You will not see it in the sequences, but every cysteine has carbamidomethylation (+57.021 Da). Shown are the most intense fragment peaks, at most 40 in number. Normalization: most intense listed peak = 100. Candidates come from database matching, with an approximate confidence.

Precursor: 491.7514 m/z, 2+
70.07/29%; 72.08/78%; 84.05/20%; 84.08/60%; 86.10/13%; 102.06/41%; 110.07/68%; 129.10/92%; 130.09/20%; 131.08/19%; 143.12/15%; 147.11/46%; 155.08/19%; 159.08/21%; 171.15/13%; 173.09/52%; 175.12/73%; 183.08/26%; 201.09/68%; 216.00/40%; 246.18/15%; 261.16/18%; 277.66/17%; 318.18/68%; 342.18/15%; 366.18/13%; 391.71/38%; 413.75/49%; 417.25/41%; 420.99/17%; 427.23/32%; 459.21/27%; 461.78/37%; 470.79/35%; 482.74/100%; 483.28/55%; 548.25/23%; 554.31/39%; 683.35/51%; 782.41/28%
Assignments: immonium V 72.08, immonium E-H2O 84.05, immonium K-NH3 84.08, a1 102.06, immonium H 110.07, y1-H2O 129.10, y1-NH3 130.09, y1 147.11, a2 173.09, b2-H2O 183.08, b2 201.09, y3 261.16, y6(2+) 277.66, y4 318.18, y7(2+) 342.18, int VEH 366.18, y8(2+) 391.71, y5 417.25, y9(2+) 427.23, b5-H2O 548.25, y6 554.31, y7 683.35, y8 782.41
Sequence: EAVEHVGGGK
Confidence: 99%
Not ruled out: none close
Mods: none
Elemental formula: C41H67N13O15
Theoretical neutral mass: 981.4880 Da
Explained intensity: 62%
Bond coverage: 8 of 9
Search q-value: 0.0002
From protein: Oxidoreductase, short chain dehydrogenase/reductase family (Esi_0041_0014, D8LMR3)
Location: 89-98
Order not shown by the fragments: none

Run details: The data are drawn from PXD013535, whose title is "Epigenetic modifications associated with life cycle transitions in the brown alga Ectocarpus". Material from Ectocarpus siliculosus was analysed. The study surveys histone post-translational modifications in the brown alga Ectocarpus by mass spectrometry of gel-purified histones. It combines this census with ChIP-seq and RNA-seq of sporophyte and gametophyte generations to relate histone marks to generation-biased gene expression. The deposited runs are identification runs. Experimental condition: strain: Ec32; material: histones from isolated nuclei; extract: acid-extracted histones, SDS-PAGE gel band, protease digest. Digestion was done with trypsin. Instrument: Q Exactive HF-X (fragmentation by HCD).